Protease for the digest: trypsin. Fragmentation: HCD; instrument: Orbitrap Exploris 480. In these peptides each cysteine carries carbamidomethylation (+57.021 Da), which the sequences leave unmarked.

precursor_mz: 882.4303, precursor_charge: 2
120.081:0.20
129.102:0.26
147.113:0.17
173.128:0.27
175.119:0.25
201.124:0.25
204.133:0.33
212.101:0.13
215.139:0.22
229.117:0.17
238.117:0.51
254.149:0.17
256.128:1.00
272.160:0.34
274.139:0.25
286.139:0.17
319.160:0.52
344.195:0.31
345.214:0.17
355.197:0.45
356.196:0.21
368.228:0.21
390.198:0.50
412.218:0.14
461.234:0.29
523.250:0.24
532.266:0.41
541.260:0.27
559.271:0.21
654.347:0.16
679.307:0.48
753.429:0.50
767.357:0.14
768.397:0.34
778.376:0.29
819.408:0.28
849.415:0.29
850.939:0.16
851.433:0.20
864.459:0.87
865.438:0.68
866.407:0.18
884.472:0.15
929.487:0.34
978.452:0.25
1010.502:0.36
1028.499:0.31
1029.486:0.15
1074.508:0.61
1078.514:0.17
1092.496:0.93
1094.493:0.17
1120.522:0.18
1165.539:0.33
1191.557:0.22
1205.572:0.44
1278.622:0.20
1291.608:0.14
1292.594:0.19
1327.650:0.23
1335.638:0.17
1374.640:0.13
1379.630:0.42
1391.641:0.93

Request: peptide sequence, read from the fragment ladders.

Precursor at m/z 882.4303 and 2+, hence neutral mass 1762.846 Da.

y series from the C-terminal end, starting value H2O + H+ (19.018):
y1 147.113: +128.095 = K
y2 204.133: +57.020 = G
y3 319.160: +115.027 = tentatively D
y4 390.198: +71.038 = A
y5 461.234: +71.036 = A
y6 532.266: +71.032 = A
y7 679.307: +147.041 = M(+15.99)
y8 778.376: +99.069 = V
y9 849.415: +71.039 = A
y10 978.452: +129.037 = E
y11 1092.496: +114.044 = N
y12 1205.572: +113.076 = L/I
y? 1391.641: +186.069 = perhaps W, or A + D, or E + G (order unknown)
From the final y ion to the full peptide (MH+): 372.21 = a gap, not read here

Here is the b series, read from the N-terminus and starting from a proton (1.007):
b? 274.139: +273.132 = perhaps C(+57.02) + L/I (order unknown)
b? 559.271: +285.132 = perhaps E + R, or V + W (order unknown)
b? 1374.640: +815.369 = a gap, not read here

b 274.139 plus y 1391.641 differs from the neutral mass plus two protons by 99.08 = V

Together the steps give (273.132 Da)V(186.069 Da)LNEAVM[+15.9949]AAA(115.027 Da)GK, with each open stretch written as its mass. Mass does not tell L from I, so L stands for either.

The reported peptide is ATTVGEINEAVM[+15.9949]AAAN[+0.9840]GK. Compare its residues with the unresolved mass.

The gap of 273.132 is ATT, calculated 273.132.
The gap of 186.069 is GE, calculated 186.064.
The gap of 115.027 is N[+0.9840], calculated 115.027.
Its calculated mass is 1762.841 Da, and the precursor gives 1762.846.

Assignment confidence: confident, 99%
Fragment matches: 147.113 y1 | 204.133 y2 | 319.160 y3 | 390.198 y4 | 461.234 y5 | 532.266 y6 | 679.307 y7 | 778.376 y8 | 849.415 y9 | 978.452 y10 | 1092.496 y11 | 1205.572 y12 | 1391.641 y14 | 274.139 b3 | 559.271 b6 | 1374.640 b14 | 129.102 y1-H2O | 1028.499 y11-CH4SO | 1327.650 y14-CH4SO | 256.128 b3-H2O | 355.197 b4-H2O | 412.218 b5-H2O | 541.260 b6-H2O | 654.347 b7-H2O | 173.128 TV-CO internal | 201.124 TV internal | 286.139 VGE internal